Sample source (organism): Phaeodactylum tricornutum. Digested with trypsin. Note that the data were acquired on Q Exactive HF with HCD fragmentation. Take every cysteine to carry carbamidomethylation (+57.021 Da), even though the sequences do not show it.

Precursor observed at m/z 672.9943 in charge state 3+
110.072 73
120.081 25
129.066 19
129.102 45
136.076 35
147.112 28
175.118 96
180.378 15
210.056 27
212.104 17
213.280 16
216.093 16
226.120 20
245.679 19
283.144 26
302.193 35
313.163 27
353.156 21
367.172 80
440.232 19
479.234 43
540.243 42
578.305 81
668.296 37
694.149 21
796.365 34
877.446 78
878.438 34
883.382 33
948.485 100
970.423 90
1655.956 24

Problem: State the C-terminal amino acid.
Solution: Arginine, written R.

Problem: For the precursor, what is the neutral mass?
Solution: 2015.961 Da, the result of (m/z minus 1.00728) times 3.

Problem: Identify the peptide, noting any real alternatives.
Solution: GANVHVIADAVSSQQSYDR
Est. probability: 99%
Alternative assignments: n/a

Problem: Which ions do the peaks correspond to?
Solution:
110.07 immonium H
129.07 b2
136.08 immonium Y
175.12 y1
479.23 b5
540.24 y4
578.31 b6
668.30 y5
796.37 y6
877.45 b9
883.38 y7
948.49 b10
970.42 y8

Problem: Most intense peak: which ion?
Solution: What appears at m/z 948.485 is b10, namely the first 10 residues (GANVHVIADA), charge 1+.

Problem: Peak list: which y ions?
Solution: y1, y4, y5, y6, y7 and y8.

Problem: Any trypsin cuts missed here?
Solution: Missed sites: 0.